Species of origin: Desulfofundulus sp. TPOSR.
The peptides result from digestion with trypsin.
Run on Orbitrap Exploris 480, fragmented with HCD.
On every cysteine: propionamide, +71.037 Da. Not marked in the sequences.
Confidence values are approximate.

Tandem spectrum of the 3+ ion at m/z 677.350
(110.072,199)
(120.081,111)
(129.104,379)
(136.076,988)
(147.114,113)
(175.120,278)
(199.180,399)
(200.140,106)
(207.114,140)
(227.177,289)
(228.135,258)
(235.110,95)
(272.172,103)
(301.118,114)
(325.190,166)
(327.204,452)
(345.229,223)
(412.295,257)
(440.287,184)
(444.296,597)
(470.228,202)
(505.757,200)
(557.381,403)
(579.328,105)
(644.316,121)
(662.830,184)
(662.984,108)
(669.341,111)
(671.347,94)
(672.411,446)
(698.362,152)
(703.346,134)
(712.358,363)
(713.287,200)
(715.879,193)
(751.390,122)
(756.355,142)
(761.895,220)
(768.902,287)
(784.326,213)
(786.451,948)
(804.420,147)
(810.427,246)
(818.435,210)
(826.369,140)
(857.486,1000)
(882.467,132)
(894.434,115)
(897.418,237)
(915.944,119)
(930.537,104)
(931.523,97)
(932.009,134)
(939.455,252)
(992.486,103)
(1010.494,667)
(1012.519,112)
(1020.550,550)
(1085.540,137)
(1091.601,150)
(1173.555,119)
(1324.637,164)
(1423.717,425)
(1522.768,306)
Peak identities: y1 +R = 175.120, y3 +VA = 345.229, y4 +V = 444.296, y5 +I = 557.381, y6 +D = 672.411, y7 +N = 786.451, y8 +A = 857.486, y9 +Y = 1020.550, y10 +A = 1091.601, y13²⁺ +GQE = 703.346, b2 +IL = 227.177, b8 = 810.427, b9 +E = 939.455, b9²⁺ = 470.228, b10 +A = 1010.494, b10²⁺ = 505.757, b11 +Y = 1173.555, b10-H2O = 992.486, a2 = 199.180, p-H2O³⁺ = 671.347, int. AY-CO = 207.114, int. AY = 235.110, int. AND = 301.118, H immonium = 110.072, Y immonium = 136.076
Top hit: ILSSHSGQEAYANDIVVAR
Confidence in the match: almost certain, 99%
Next best: n/a
Modifications: none; Theoretical neutral mass: 2029.0229 Da; Share of listed intensity explained: 55%; Bond coverage: 12 of 18; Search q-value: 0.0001; Measured neutral mass: 2029.028 Da; Stretches of unproven order: S3-S6, G7-Q8, V17-A18